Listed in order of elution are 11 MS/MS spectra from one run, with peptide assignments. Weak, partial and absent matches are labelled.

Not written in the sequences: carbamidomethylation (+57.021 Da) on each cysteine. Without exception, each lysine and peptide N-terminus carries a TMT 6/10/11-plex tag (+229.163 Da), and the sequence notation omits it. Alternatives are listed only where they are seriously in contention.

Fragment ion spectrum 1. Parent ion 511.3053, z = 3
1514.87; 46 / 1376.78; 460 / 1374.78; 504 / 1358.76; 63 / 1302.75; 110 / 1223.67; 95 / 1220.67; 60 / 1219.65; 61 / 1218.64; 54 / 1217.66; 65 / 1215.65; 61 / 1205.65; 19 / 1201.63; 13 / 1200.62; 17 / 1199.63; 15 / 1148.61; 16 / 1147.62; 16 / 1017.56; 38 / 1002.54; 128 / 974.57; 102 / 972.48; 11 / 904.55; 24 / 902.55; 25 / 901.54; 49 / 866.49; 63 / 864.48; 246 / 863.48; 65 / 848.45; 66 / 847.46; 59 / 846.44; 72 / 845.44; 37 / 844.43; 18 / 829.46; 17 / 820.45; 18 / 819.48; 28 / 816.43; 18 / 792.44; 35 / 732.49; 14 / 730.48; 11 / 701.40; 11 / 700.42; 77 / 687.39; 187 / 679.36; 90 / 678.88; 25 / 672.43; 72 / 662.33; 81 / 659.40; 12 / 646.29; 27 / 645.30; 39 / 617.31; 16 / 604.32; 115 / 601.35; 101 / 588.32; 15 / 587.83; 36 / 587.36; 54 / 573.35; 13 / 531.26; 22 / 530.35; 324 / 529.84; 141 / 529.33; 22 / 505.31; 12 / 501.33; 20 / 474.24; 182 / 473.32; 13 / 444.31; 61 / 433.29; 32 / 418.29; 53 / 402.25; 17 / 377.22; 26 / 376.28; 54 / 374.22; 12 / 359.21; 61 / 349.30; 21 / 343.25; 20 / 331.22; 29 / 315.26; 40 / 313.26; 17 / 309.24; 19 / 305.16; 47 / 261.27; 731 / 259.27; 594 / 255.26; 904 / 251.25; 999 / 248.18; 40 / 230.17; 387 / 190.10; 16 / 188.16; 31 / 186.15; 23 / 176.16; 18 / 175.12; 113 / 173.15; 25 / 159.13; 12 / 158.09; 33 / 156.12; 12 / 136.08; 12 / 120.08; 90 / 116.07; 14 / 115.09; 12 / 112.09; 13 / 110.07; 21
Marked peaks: y(1) = 376.28, y(2) = 433.29, y(3) = 530.35, y(4)++ = 444.31, y(5)++ = 501.33, y(6)++ = 529.84, y(7)++ = 587.36, b(1) = 359.21, b(2) = 474.24, b(3) = 531.26, b(4) = 645.30, a(1) = 331.22, a(4) = 617.31, precursor-H2O+++ = 505.31, intact tag = 230.17
Proposed sequence: EDGNKPGK
Match confidence: 90%
Mass error: -2.2 ppm

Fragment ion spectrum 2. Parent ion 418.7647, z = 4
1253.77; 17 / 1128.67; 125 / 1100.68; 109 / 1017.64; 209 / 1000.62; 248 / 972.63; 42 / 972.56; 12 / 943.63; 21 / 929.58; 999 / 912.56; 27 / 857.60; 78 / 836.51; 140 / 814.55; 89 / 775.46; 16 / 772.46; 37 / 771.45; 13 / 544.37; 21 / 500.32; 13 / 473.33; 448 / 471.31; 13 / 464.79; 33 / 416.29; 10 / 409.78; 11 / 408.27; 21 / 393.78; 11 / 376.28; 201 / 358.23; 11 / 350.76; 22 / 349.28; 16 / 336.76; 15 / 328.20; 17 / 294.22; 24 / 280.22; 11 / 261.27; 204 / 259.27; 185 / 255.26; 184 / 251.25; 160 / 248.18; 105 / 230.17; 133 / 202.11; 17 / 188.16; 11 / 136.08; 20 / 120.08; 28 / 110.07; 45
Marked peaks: y(1) = 376.28, y(2) = 473.33, y(3) = 544.37, b(1)++ = 294.22, b(2)++ = 350.76, b(3) = 814.55, b(4) = 929.58, b(5) = 1000.62, b(6) = 1128.67, y(4)-NH3++ = 328.20, b(4)-NH3 = 912.56, a(5) = 972.63, a(6) = 1100.68, intact tag = 230.17
Proposed sequence: KLNDAQAPK
Match confidence: 99%
Mass error: +0.5 ppm

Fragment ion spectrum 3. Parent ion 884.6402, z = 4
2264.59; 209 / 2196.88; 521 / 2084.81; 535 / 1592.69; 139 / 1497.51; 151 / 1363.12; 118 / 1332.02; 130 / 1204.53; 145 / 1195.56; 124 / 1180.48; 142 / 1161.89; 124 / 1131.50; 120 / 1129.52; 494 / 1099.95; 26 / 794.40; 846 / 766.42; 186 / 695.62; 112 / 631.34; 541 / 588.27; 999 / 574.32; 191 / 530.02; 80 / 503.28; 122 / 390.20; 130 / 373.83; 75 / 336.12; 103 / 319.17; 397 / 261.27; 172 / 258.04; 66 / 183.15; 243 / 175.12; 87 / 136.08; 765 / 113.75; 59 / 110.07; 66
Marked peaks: y(1) = 175.12, y(3) = 319.17, y(6) = 588.27, y(20) = 2196.88, b(1) = 390.20, b(2) = 503.28, b(3) = 574.32, b(4) = 631.34, b(5) = 794.40, b(8) = 1129.52, a(5) = 766.42, YGD internal = 336.12, imm(H) = 110.07, imm(Y) = 136.08
Proposed sequence: CLAGYYGDPIIGSGDHCRPCPCPDGPDSGR
Match confidence: 90%
Mass error: -1.7 ppm

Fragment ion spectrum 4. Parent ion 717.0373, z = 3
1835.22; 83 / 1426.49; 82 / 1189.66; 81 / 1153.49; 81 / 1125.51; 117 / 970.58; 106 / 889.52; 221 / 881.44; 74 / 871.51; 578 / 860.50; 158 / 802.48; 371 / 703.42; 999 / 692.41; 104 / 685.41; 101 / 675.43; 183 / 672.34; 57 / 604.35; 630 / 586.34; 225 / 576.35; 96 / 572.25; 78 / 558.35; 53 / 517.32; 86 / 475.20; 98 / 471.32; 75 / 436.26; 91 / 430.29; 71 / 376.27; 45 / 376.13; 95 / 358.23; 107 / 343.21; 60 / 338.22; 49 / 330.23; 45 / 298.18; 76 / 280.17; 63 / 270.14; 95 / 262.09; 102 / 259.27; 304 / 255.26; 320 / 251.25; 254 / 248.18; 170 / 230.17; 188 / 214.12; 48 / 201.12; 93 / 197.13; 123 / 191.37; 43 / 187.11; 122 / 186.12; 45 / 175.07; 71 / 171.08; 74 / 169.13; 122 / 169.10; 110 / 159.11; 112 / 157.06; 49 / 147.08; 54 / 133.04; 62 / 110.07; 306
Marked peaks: nothing assigned
Proposed sequence: no confident match

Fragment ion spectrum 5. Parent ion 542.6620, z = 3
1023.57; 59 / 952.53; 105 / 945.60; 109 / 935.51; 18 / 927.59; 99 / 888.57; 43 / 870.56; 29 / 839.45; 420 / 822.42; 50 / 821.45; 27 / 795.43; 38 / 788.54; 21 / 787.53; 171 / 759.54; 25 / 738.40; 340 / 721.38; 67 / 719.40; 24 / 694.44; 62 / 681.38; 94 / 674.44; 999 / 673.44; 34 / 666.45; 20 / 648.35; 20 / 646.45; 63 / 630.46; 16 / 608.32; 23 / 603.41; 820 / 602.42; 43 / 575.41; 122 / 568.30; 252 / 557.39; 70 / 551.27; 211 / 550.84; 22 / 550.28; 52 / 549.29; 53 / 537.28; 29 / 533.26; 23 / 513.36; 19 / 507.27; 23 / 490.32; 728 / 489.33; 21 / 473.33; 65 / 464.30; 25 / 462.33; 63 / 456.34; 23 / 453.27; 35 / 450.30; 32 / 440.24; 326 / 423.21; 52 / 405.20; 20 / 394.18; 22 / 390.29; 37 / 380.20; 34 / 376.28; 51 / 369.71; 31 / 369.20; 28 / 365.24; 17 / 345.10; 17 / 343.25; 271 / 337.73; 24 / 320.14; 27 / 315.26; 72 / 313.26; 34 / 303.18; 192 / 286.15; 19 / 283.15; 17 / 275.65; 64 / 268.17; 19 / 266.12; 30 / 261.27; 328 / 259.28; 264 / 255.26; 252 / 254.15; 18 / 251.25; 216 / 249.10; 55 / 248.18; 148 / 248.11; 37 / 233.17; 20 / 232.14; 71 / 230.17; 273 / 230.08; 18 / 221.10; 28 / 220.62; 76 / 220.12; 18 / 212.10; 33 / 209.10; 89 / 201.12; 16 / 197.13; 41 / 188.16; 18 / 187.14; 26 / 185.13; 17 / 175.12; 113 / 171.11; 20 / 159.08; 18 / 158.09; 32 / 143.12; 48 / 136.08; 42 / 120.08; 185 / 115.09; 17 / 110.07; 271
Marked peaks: y(1) = 175.12, y(2) = 232.14, y(3) = 303.18, y(4) = 440.24, y(4)++ = 220.62, y(5) = 568.30, y(6) = 681.38, y(7) = 738.40, y(7)++ = 369.71, y(8) = 839.45, y(9) = 952.53, y(10) = 1023.57, b(1) = 343.25, b(2) = 490.32, b(3) = 603.41, b(4) = 674.44, b(5) = 787.53, b(6) = 888.57, b(7) = 945.60, y(1)-NH3 = 158.09, y(3)-NH3 = 286.15, y(4)-NH3 = 423.21, y(5)-NH3 = 551.27, y(7)-NH3 = 721.38, y(8)-H2O = 821.45, y(8)-NH3 = 822.42, y(9)-NH3 = 935.51, b(6)-H2O = 870.56, b(7)-H2O = 927.59, a(1) = 315.26, a(2) = 462.33, a(3) = 575.41, a(4) = 646.45, a(5) = 759.54, GL-CO internal = 143.12, TG internal = 159.08, GL internal = 171.11, IA internal = 185.13, HA internal = 209.10, QH internal = 266.12, QHAG internal = 394.18, imm(H) = 110.07, imm(F) = 120.08, intact tag = 230.17
Proposed sequence: LFIALTGLQHAGR
Match confidence: 99%
Mass error: +1.6 ppm

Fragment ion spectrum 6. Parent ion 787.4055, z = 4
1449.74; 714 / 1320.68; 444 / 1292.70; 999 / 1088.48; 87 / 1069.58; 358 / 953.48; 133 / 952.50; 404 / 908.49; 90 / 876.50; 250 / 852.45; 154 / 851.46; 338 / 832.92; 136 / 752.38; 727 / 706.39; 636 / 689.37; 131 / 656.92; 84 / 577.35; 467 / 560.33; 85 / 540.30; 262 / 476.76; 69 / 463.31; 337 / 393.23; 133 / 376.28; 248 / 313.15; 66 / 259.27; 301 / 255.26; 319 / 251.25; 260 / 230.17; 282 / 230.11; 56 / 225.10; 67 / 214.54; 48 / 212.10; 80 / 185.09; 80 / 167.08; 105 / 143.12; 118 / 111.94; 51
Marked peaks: y(1) = 376.28, y(2) = 463.31, y(3) = 577.35, y(4) = 706.39, y(6) = 876.50, b(1) = 393.23, b(2) = 540.30, b(4) = 752.38, b(5) = 851.46, b(6) = 952.50, y(3)-NH3 = 560.33, y(4)-NH3 = 689.37, b(9)-H2O = 1320.68, b(10)-H2O = 1449.74, TQ-H2O internal = 212.10, TQ internal = 230.11, intact tag = 230.17
Proposed sequence: YFPDVTVTWEVDGTTQTTGIENSK
Match confidence: 90%
Mass error: +2.2 ppm

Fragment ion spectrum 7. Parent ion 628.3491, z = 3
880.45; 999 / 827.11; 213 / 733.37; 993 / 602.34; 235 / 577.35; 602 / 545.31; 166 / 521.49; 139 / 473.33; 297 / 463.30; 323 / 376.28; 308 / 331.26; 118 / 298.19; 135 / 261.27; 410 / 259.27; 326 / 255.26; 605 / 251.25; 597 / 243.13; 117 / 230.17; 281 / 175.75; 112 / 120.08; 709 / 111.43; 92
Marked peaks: y(1) = 376.28, y(2) = 463.30, y(3) = 577.35, b(3) = 545.31, b(4) = 602.34, b(5) = 733.37, b(6) = 880.45, imm(F) = 120.08, intact tag = 230.17
Proposed sequence: VTDGMFLEALNSK
Match confidence: 95%
Mass error: -1.1 ppm

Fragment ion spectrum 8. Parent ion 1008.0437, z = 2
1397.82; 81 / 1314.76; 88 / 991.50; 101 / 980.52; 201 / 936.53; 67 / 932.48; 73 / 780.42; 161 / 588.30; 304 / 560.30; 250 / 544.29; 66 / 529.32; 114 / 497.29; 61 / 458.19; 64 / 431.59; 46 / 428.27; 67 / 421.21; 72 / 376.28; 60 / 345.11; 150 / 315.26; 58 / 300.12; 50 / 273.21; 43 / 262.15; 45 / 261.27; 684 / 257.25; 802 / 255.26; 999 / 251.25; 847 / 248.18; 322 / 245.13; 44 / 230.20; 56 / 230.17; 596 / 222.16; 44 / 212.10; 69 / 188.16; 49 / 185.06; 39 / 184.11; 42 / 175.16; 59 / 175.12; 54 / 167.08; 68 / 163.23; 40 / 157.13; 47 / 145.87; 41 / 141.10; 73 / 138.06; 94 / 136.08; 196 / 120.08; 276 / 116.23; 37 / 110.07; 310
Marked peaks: nothing assigned
Proposed sequence: unidentified

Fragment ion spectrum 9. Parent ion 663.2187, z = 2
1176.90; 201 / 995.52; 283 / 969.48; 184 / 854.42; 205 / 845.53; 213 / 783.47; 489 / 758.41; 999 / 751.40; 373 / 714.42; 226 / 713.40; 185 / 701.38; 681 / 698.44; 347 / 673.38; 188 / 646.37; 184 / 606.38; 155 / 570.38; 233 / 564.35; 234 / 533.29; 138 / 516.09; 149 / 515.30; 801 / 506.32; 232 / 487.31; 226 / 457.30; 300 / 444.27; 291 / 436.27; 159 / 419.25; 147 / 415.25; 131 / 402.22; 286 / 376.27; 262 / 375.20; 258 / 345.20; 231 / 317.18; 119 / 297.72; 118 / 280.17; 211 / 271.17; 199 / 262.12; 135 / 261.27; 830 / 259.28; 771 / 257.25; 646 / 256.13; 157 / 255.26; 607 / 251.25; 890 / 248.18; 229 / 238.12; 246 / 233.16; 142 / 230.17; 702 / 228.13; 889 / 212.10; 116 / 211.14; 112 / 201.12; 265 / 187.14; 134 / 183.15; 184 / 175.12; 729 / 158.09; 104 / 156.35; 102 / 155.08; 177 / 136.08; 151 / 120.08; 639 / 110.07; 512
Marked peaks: nothing assigned
Proposed sequence: none found

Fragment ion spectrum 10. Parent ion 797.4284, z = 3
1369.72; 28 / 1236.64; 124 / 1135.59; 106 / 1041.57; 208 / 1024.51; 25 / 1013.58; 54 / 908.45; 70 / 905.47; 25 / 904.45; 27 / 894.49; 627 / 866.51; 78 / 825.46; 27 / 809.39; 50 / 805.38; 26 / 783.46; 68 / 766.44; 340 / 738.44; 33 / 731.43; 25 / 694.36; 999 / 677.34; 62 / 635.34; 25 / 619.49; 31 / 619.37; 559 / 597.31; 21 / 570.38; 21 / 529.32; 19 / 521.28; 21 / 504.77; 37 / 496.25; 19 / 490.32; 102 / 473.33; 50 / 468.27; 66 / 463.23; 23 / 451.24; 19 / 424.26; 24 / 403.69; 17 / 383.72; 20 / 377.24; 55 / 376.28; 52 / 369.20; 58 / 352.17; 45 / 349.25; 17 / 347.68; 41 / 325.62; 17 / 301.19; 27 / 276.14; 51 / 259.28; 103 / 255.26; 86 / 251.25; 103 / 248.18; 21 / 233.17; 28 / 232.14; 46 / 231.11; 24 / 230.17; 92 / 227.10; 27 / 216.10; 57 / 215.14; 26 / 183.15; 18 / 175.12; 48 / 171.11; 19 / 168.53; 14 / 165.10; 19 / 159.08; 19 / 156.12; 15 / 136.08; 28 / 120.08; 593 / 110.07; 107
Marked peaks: y(1) = 175.12, y(2) = 232.14, y(3) = 369.20, y(4) = 468.27, y(5) = 597.31, y(6) = 694.36, y(6)++ = 347.68, y(7) = 809.39, y(8) = 908.45, y(11) = 1135.59, y(12) = 1236.64, b(1) = 377.24, b(2) = 490.32, b(3) = 619.37, b(4) = 766.44, b(5) = 894.49, b(6) = 1041.57, b(10) = 1369.72, y(3)-NH3 = 352.17, y(4)-NH3 = 451.24, y(6)-NH3 = 677.34, a(1) = 349.25, a(4) = 738.44, a(5) = 866.51, a(6) = 1013.58, TG internal = 159.08, GL internal = 171.11, LT internal = 215.14, TGG internal = 216.10, PE internal = 227.10, FQ internal = 276.14, PEVH internal = 463.23, imm(H) = 110.07, imm(F) = 120.08, intact tag = 230.17
Proposed sequence: FLEFQFLTGGLVDPEVHGR
Match confidence: 99%
Mass error: +0.0 ppm

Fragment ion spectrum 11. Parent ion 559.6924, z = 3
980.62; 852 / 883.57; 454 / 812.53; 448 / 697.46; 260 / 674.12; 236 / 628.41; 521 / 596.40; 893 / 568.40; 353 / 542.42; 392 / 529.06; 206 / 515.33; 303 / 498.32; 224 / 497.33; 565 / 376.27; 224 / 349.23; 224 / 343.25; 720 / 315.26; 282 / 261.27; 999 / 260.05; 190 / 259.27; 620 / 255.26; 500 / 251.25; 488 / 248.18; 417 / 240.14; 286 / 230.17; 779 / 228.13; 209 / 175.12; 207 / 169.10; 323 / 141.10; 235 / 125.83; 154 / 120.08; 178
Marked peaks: y(1) = 175.12, y(4) = 515.33, y(5) = 628.41, y(7) = 812.53, y(8) = 883.57, y(9) = 980.62, b(1) = 343.25, b(3) = 497.33, b(4) = 596.40, b(5) = 697.46, a(1) = 315.26, a(4) = 568.40, PA-CO internal = 141.10, PA internal = 169.10, IN internal = 228.13, PAA internal = 240.14, intact tag = 230.17
Proposed sequence: IPGVTPAAIINLLR
Match confidence: 99%
Mass error: +0.1 ppm

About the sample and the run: The sample was taken from Mus musculus. Organoids lysed in NTEN buffer with protease/phosphatase inhibitors; immunoprecipitation with MED1, MED12, ARID1A or IgG on Protein A/G Dynabeads; TMT isobaric labelling; MS2 acquisition on Orbitrap Exploris 480. The peptides result from digestion with trypsin. MS instrument: Orbitrap Exploris 480.